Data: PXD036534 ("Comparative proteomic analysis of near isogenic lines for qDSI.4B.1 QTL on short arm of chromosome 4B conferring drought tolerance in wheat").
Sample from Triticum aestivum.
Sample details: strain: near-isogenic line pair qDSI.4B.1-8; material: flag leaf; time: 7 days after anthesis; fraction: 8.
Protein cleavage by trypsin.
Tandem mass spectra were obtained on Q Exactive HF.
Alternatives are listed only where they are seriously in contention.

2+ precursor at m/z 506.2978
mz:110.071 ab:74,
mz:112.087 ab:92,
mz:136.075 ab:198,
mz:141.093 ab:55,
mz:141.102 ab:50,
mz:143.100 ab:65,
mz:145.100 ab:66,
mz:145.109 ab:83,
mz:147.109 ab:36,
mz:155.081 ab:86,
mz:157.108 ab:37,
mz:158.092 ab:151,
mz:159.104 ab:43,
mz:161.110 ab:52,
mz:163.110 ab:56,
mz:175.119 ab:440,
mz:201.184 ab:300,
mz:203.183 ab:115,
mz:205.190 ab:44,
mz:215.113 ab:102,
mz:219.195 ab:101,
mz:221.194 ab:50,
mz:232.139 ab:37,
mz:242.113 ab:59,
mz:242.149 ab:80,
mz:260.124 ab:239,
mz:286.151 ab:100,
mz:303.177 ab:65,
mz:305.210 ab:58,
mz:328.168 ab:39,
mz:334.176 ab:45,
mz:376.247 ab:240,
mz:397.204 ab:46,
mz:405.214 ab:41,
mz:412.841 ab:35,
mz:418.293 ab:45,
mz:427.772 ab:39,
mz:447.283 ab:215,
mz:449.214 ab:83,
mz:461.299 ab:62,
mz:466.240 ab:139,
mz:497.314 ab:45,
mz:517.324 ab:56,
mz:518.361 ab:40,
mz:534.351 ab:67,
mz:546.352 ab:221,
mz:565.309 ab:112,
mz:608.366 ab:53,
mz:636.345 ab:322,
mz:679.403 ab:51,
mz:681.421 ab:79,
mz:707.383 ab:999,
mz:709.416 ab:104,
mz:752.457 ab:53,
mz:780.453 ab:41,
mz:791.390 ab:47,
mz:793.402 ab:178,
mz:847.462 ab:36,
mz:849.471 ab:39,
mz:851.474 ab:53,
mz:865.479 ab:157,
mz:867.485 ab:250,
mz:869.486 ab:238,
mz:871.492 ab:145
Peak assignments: y1 at 175.119, y6 at 636.345, b1 at 376.247, b3 at 546.352, b2 at 447.283, Y immonium at 136.075, y1-NH3 at 158.092, y4 at 466.240, y5 at 565.309, b4 at 709.416, y2-NH3 at 215.113, y3-NH3 at 286.151, R-NH3 immonium at 112.087, y4-NH3 at 449.214, a4 at 681.421, y3 at 303.177, tag ion at 305.210, a5 at 752.457, internal AVY at 334.176, b5 at 780.453, internal AVYA at 405.214, a3 at 518.361, y1-H2O at 157.108, y2 at 232.139
First choice: [iTRAQ8plex]-AAVYAGR
Conf.: almost certain, 99%
Mods: an iTRAQ 8-plex tag on the N-terminus | Theoretical neutral mass: 1010.5816 Da | Mass error: -0.5 ppm | Bonds covered: 6 of 6